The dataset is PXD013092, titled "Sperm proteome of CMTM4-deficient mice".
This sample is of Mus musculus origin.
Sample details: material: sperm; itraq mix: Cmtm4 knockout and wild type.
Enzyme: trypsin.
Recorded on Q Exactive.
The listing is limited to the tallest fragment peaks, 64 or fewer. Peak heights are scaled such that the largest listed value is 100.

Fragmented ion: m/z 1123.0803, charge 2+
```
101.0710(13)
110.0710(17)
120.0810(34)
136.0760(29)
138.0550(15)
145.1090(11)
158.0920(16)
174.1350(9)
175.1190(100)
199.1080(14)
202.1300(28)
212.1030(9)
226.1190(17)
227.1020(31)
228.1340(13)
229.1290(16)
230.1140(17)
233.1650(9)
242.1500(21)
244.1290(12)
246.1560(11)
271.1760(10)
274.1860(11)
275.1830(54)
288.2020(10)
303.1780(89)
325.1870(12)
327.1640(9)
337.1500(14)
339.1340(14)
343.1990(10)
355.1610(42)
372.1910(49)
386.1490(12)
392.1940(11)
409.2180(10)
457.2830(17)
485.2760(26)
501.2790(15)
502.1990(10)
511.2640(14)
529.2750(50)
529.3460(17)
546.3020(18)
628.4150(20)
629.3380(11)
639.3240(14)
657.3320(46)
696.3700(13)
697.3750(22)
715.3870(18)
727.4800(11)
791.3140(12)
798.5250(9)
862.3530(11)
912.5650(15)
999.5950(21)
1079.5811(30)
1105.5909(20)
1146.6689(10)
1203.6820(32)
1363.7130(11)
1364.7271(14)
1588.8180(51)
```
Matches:
1) (itraq4)-GTPEQPQC(cam)GFSNAVVQILR (very high)
PTMs: an iTRAQ 4-plex tag on the N-terminus and carbamidomethylation on C8; Chemical formula: C94[13C]3H157N28[15N]O30S; Precursor mass error: +0.8 ppm; Explained intensity: 66%; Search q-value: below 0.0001; From protein: Glutaredoxin-related protein 5, mitochondrial (Glrx5, Q80Y14); Location: 56-74; Residues the ladder does not order: P3-E4, P6-Q7, Q16-I17
Labelled peaks:
| m/z | ion |
|---|---|
| 175.1190 | y1 |
| 303.1780 | b2 |
| 275.1830 | a2 |
| 1588.8180 | y14 |
| 529.2750 | b4 |
| 657.3320 | b5 |
| 355.1610 | int PEQ |
| 120.0810 | imm. F |
| 1203.6820 | y11 |
| 227.1020 | int PE |
| 202.1300 | b1 |
| 242.1500 | int QI |
| 999.5950 | y9 |
| 628.4150 | y5 |
| 529.3460 | y4 |
| 226.1190 | int QP |
| 158.0920 | y1-NH3 |
| 501.2790 | a4 |
| 912.5650 | y8 |
| 639.3240 | b5-H2O |
| 1364.7271 | y12 M+1 |
| 511.2640 | b4-H2O |
| 199.1080 | int TP |
| 337.1500 | int PEQ-H2O |
| 101.0710 | imm. Q |
| 228.1340 | int VQ |
| 386.1490 | int PQC(cam) |
| 145.1090 | cleaved tag |
| 629.3380 | a5 |
| 1363.7130 | y12 |
| 727.4800 | y6 |
| 271.1760 | y2-NH3 |
| 1146.6689 | y10 |
| 288.2020 | y2 |
| 174.1350 | a1 |
| 798.5250 | y7 |